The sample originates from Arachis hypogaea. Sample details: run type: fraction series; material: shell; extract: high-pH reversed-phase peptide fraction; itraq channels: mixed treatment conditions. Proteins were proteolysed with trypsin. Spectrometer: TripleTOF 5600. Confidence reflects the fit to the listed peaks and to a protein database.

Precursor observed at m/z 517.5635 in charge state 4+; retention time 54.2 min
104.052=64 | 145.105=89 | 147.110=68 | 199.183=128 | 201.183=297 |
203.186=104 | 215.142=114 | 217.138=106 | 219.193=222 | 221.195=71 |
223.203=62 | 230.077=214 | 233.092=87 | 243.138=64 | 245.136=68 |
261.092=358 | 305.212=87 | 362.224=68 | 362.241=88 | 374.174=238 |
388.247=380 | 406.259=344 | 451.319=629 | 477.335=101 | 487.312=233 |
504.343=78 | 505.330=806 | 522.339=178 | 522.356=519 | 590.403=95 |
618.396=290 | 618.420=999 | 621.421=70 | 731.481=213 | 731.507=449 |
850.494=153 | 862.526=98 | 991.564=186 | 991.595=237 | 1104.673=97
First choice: [+304.2054]-TVLIMELIN[+0.9840]NVAK[+304.2054]
Confidence in the match: low, 55%
Not ruled out: [+304.2054]-TVLIMELINN[+0.9840]VAK[+304.2054] - low, 40%
The peaks do not settle the modification site.
Marked peaks for the leading candidate:
y1+: 451.319
y2+: 522.356
y3+: 621.421
y5+: 850.494
b1+: 406.259
b2+: 505.330
b3+: 618.420
b4+: 731.507
b5+: 862.526
b6+: 991.595
b7+: 1104.673
y2-H2O+: 504.343
b2-H2O+: 487.312
a2+: 477.335
internal N[+0.9840]N: 230.077
internal ME: 261.092
internal IME: 374.174
imm. M: 104.052
whole tag: 305.212